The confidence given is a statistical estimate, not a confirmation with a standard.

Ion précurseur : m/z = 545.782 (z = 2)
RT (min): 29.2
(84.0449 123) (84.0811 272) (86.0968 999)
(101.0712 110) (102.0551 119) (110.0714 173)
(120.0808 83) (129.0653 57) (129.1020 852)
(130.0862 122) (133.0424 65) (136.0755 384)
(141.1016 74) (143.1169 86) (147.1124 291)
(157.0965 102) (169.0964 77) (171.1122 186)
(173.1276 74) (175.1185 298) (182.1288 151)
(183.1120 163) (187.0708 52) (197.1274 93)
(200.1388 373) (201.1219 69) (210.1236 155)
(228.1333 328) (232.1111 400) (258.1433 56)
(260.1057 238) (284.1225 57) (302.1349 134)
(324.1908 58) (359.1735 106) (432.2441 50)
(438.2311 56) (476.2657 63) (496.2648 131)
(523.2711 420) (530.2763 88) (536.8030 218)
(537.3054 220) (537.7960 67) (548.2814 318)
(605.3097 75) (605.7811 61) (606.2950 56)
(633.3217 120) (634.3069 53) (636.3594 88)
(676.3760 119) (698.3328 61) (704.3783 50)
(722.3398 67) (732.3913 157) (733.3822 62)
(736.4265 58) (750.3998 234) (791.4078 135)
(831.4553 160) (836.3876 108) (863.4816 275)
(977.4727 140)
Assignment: LGESVETVEK (strong, 90%)
Mods: none
Neutral mass: 1089.549 Da
Stretches of unproven order: T7-E9
Fragment assignments:
(84.0449 123)(imm E-H2O) (84.0811 272)(imm K-NH3) (86.0968 999)(imm L/I)
(101.0712 110)(?) (102.0551 119)(imm E) (110.0714 173)(?)
(120.0808 83)(?) (129.0653 57)(?) (129.1020 852)(y1-H2O+)
(130.0862 122)(y1-NH3+) (133.0424 65)(?) (136.0755 384)(?)
(141.1016 74)(?) (143.1169 86)(a2+) (147.1124 291)(y1+)
(157.0965 102)(?) (169.0964 77)(?) (171.1122 186)(b2+)
(173.1276 74)(?) (175.1185 298)(?) (182.1288 151)(?)
(183.1120 163)(?) (187.0708 52)(?) (197.1274 93)(?)
(200.1388 373)(?) (201.1219 69)(?) (210.1236 155)(?)
(228.1333 328)(?) (232.1111 400)(?) (258.1433 56)(y2-H2O+)
(260.1057 238)(?) (284.1225 57)(?) (302.1349 134)(?)
(324.1908 58)(?) (359.1735 106)(?) (432.2441 50)(?)
(438.2311 56)(?) (476.2657 63)(y4+) (496.2648 131)(?)
(523.2711 420)(?) (530.2763 88)(?) (536.8030 218)(?)
(537.3054 220)(?) (537.7960 67)(?) (548.2814 318)(?)
(605.3097 75)(y5+) (605.7811 61)(?) (606.2950 56)(?)
(633.3217 120)(?) (634.3069 53)(?) (636.3594 88)(?)
(676.3760 119)(?) (698.3328 61)(b7-H2O+) (704.3783 50)(y6+)
(722.3398 67)(?) (732.3913 157)(?) (733.3822 62)(?)
(736.4265 58)(?) (750.3998 234)(?) (791.4078 135)(y7+)
(831.4553 160)(?) (836.3876 108)(?) (863.4816 275)(?)
(977.4727 140)(y9+)

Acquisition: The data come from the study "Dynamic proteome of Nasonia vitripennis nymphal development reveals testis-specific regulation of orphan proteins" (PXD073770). Sample origin: Nasonia vitripennis. Digestion: trypsin. Instrument of acquisition: Q Exactive HF.